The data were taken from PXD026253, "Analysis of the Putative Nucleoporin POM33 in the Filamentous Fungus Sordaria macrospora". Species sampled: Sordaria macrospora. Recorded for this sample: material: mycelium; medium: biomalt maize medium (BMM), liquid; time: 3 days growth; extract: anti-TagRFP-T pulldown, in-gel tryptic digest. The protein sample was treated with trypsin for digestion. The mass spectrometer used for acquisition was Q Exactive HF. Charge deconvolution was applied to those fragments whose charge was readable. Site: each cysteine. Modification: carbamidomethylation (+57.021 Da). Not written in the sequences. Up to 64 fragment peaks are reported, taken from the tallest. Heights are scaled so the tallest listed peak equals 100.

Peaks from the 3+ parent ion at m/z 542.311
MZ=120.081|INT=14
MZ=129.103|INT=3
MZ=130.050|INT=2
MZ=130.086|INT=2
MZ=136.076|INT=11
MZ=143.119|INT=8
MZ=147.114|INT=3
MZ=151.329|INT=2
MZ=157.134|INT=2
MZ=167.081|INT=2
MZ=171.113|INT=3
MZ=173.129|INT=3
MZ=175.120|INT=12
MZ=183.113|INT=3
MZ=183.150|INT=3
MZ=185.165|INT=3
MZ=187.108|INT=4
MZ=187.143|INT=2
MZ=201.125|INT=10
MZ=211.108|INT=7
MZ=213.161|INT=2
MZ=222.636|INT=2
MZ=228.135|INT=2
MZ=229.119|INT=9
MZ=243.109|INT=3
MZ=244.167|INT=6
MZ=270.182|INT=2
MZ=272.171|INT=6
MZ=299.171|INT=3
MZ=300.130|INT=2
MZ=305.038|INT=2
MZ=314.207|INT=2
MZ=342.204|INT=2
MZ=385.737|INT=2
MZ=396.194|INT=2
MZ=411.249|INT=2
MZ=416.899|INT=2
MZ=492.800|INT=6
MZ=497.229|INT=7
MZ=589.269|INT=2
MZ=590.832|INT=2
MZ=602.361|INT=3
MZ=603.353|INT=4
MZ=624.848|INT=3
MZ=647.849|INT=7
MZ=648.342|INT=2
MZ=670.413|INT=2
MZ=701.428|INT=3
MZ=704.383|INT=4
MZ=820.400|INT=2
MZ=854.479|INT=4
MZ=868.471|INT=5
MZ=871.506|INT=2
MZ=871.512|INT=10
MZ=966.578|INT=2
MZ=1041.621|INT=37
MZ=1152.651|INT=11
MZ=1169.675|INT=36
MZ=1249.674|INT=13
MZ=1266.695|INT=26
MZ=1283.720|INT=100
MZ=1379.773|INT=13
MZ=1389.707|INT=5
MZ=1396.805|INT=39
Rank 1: [Formyl]-TVLNQGLTTQLRPR (confidence 0.80); alternatively T[Formyl]VLNQGLTTQLRPR (confidence 0.10)
The fragments leave the site open.
Source protein: Reticulon-like protein (SMACR_00989, A0A8S8ZN34)
Ions assigned, assuming the first: y11 = 1283.720; y12 = 1396.805; y9 = 1041.621; y10 = 1169.675; y11-NH3 = 1266.695; y12-NH3 = 1379.773; y1 = 175.120; y10-NH3 = 1152.651; a2 = 201.125; y7 = 871.512; b2 = 229.119; internal GL-CO = 143.119; b2-H2O = 211.108; y2 = 272.171; y8++ = 492.800; y7-NH3 = 854.479; internal VL-CO = 185.165; internal NQ = 243.109; internal GL = 171.113; internal QGL = 299.171; b1 = 130.050; internal VL = 213.161; y3-NH3 = 411.249; internal NQG = 300.130; internal LN = 228.135; b3 = 342.204; y8-H2O = 966.578; a3 = 314.207; y6++ = 385.737